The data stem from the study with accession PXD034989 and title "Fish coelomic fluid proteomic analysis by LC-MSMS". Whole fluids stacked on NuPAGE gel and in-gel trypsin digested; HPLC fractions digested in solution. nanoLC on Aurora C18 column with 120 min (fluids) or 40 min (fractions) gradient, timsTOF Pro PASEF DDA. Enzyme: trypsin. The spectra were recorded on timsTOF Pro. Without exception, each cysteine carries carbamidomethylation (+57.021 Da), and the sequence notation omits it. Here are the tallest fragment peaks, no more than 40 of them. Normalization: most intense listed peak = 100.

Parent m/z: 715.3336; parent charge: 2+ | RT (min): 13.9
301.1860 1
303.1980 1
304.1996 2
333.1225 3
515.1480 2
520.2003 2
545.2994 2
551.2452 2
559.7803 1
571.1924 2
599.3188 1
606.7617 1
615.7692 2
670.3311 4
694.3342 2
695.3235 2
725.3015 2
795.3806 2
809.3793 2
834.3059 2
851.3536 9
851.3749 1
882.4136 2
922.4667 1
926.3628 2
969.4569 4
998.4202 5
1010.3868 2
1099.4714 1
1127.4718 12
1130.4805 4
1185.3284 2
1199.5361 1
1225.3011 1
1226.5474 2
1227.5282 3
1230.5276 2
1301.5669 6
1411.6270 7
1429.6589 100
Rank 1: KATCSSTDFEVGK
Estimated confidence: very strong
Alternative assignments: none found
PTMs: only the fixed ones | Theoretical neutral mass: 1428.6555 Da | Precursor mass error: -2.0 ppm | Backbone bonds with an ion: 11 of 12 | Neutral mass: 1428.653 Da | Order not fixed by the main ion series: G12-K13
Marked peaks: y_3 303.20, y_6 694.33, y_7 795.38, y_8 882.41, y_9 969.46, y_11 1230.53, y_11++ 615.77, y_12 1301.57, b_3 301.19, b_8 851.35, b_9 998.42, b_10 1127.47, b_11 1226.55, y_11-H2O++ 606.76, a_10 1099.47, p 1429.66, int ATC 333.12